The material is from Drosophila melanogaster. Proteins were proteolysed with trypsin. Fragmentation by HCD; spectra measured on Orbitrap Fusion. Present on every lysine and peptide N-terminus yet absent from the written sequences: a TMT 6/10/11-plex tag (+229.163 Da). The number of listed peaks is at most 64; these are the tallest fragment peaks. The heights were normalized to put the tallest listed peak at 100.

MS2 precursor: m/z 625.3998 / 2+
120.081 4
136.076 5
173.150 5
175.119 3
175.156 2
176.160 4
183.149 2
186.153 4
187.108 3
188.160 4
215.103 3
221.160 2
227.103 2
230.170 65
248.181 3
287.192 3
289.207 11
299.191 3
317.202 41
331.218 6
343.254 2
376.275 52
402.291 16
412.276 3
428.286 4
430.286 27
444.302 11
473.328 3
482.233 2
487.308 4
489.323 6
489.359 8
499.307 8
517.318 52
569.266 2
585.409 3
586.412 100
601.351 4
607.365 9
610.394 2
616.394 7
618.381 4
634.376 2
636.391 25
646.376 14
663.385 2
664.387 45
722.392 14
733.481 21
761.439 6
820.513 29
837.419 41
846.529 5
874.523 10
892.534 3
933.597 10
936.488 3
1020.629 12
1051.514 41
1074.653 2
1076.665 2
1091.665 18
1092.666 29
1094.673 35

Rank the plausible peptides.
  SISFPIK (99%)

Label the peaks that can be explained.
imm. F 120.081, cleaved tag 230.170, a1 289.207, b1 317.202, y1 376.275, a2 402.291, b2-18 412.276, b2 430.286, a3 489.323, y2 489.359, b3-18 499.307, b3 517.318, y3 586.412, p-18(2+) 616.394, a4 636.391, b4-18 646.376, b4 664.387, y4 733.481, b5 761.439, y5 820.513, a6 846.529, b6 874.523, y6 933.597

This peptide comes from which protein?
Translational regulator orb2 (orb2, Q9VSR3), residues 271 to 277.

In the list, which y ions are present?
y1, y2, y3, y4, y5 and y6.

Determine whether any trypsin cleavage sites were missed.
Zero.